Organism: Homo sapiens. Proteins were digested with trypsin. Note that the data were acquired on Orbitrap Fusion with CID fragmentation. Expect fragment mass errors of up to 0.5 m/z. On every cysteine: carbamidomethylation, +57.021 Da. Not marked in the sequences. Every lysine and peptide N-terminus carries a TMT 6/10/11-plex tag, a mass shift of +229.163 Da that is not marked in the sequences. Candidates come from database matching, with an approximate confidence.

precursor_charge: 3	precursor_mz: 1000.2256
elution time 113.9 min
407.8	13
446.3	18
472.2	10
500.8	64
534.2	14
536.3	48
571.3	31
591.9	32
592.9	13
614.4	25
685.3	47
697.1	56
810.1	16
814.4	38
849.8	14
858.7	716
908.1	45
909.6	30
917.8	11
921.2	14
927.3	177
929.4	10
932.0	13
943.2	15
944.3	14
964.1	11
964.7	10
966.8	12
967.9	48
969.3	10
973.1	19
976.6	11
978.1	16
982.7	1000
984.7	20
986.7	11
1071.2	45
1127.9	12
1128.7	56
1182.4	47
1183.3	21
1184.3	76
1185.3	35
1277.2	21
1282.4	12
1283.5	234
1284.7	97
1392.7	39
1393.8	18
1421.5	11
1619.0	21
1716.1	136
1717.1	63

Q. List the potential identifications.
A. SEPAAEEGALVPPEPIPGTAQPVKR
Conf.: 0.99

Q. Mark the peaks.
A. y_6 927.3 | y_9 1182.4 | y_9++ 591.9 | y_11 1392.7 | y_11++ 697.1 | y_13 1619.0 | y_14 1716.1 | y_14++ 858.7 | y_15++ 908.1 | y_23++ 1277.2 | b_5 685.3 | b_6 814.4 | b_8++ 500.8 | b_9 1071.2 | b_11 1283.5 | y_9 M+1 1183.3 | b_11 M+1 1284.7 | y_11 M+1 1393.8 | y_14 M+1 1717.1

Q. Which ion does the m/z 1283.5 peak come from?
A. What appears at m/z 1283.5 is b_11, namely the first 11 residues (SEPAAEEGALV), charge 1+.